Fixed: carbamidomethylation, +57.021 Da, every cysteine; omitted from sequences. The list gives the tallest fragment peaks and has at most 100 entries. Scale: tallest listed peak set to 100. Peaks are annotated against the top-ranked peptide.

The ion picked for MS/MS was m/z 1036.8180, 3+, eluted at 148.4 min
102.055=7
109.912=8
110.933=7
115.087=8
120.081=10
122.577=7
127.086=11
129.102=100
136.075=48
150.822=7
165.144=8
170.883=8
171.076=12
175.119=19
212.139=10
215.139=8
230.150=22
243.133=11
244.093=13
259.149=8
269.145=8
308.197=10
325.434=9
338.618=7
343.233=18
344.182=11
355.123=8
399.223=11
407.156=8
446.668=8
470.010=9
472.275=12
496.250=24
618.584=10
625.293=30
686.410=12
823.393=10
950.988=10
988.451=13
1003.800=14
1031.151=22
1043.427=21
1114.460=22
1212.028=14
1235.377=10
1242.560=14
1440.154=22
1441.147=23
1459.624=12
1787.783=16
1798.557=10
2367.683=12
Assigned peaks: 175.119 (y1); 496.250 (y4); 625.293 (y5); 1043.427 (y9); 1114.460 (y10); 1242.560 (y11); 1787.783 (y16); 1212.028 (y21(2+)); 1440.154 (y25(2+)); 230.150 (b2); 343.233 (b3); 472.275 (b4); 686.410 (b6); 212.139 (b2-H2O); 1031.151 (precursor-NH3(3+)); 215.139 (int. TI); 243.133 (int. LE); 244.093 (int. NE); 344.182 (int. LET); 407.156 (int. NEY); 102.055 (immonium E); 136.075 (immonium Y)
Top candidate: TKLETITQNEYSLETDKAESSDEGTYR
Match probability: 0.90
Formula: C130H206N34O54; Precursor mass error: -3.1 ppm; Backbone bonds with an ion: 11 of 26; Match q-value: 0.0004; Measured neutral mass: 3107.432 Da; Residues the ladder does not order: T1-K2, T5-I6, T7-Y11, S12-D16, E19-D22, G24-Y26

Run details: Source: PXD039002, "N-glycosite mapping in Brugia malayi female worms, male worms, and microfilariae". The sample is from Brugia malayi. Enzyme: trypsin. The mass spectrometer was Q Exactive.